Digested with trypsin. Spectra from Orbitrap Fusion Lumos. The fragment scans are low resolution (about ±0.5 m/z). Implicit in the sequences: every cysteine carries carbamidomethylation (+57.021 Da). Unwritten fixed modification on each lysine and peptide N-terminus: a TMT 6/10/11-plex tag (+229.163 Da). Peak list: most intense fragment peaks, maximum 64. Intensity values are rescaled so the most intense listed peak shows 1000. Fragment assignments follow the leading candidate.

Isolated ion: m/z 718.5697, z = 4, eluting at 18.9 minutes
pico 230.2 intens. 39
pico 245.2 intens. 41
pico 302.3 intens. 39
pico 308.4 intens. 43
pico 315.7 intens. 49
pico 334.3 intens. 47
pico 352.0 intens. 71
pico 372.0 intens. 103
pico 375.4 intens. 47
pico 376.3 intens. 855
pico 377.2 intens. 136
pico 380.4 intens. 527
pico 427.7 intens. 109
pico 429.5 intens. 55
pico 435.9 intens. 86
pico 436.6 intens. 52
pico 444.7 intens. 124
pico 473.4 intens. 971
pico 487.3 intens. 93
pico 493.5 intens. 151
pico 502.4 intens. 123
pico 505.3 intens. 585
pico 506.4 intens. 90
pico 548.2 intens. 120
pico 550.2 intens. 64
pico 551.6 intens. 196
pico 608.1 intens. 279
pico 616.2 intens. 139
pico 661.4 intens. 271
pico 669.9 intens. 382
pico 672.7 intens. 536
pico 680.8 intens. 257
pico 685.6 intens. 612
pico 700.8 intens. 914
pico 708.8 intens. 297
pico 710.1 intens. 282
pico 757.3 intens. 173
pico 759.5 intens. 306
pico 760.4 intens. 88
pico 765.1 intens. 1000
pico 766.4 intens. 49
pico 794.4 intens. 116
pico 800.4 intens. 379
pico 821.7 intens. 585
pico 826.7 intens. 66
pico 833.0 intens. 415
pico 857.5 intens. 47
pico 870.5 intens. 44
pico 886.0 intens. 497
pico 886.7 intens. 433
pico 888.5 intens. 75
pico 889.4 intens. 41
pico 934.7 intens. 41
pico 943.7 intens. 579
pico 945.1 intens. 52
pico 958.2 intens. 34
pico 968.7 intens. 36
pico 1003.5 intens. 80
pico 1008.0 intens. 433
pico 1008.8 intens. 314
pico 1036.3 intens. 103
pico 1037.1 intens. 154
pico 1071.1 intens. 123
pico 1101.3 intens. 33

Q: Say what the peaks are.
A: 315.7 [b3++], 352.0 [y4-H3PO4++], 376.3 [y1], 377.2 [y1 iso1], 380.4 [b4++ or y5-H3PO4++], 429.5 [y5++], 444.7 [y6-H3PO4++], 473.4 [b6++], 487.3 [a2 or y2-H2O], 502.4 [y7-H3PO4++], 505.3 [y2], 506.4 [y2 iso1], 550.2 [b8++], 551.6 [y7++], 608.1 [b9++], 616.2 [y3-NH3 or y8++], 672.7 [b10++ or y9++], 700.8 [b11++], 759.5 [b4 or y5-H3PO4], 765.1 [y11++ or b12++], 800.4 [y4], 821.7 [b13++], 857.5 [y5], 886.0 [b14++], 888.5 [y6-H3PO4], 889.4 [y6-H3PO4 iso1], 943.7 [b15++], 1003.5 [y7-H3PO4], 1008.0 [b16++], 1036.3 [b17++], 1071.1 [b18-H3PO4++], 1101.3 [y7]

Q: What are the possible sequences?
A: REDEGEPGDEGQLEDEGS(+79.97)QEK
Confidence in the match: confident, 99%
Other candidates: -

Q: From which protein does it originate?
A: Transcription elongation factor A protein-like 3 (TCEAL3, Q969E4), residues 48 to 68.

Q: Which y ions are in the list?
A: y1, y2, y4, y5 and y7.

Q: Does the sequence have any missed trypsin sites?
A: 1 altogether: after R1.